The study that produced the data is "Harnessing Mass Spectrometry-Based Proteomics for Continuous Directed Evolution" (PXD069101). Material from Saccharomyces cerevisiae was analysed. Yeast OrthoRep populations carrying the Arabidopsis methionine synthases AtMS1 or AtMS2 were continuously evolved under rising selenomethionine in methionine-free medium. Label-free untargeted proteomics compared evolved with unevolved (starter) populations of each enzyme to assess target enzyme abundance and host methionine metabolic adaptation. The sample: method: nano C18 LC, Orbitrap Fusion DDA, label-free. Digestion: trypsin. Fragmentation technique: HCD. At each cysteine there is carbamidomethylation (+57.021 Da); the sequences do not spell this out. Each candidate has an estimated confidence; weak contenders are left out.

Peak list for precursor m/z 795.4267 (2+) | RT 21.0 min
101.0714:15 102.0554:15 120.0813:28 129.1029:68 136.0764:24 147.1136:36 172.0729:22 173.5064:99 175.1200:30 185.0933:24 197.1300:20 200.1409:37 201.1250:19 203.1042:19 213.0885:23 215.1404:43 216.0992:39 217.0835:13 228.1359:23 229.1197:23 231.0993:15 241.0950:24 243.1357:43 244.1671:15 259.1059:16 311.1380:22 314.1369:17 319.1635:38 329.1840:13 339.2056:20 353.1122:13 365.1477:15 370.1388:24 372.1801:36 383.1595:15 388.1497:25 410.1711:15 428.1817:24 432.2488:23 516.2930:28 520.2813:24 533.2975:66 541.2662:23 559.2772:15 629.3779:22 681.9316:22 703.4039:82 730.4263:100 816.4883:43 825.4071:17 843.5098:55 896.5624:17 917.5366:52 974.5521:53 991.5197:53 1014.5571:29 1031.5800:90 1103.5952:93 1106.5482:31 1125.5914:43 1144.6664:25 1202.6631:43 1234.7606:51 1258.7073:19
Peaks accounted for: 147.1136 (y1), 319.1635 (y3), 432.2488 (y4), 533.2975 (y5), 703.4039 (y7), 816.4883 (y8), 917.5366 (y9), 1031.5800 (y10), 516.2930 (y10++), 1144.6664 (y11), 1258.7073 (y12), 231.0993 (b2), 559.2772 (b5), 129.1029 (y1-H2O), 1014.5571 (y10-NH3), 213.0885 (b2-H2O), 314.1369 (b3-H2O), 428.1817 (b4-H2O), 541.2662 (b5-H2O), 102.0554 (a1), 203.1042 (a2), 329.1840 (internal-TNL)
Candidate: ETTNLNTLGITLGDK
P(correct): 99%
Lower-ranked matches: -
PTMs: none | Elemental formula: C67H116N18O26 | Calculated monoisotopic mass: 1588.8308 Da | Precursor mass error: +5.0 ppm | Explained intensity: 36% | Bonds covered: 11 of 14 | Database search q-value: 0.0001 | Species: Saccharomyces cerevisiae | Measured neutral mass: 1588.839 Da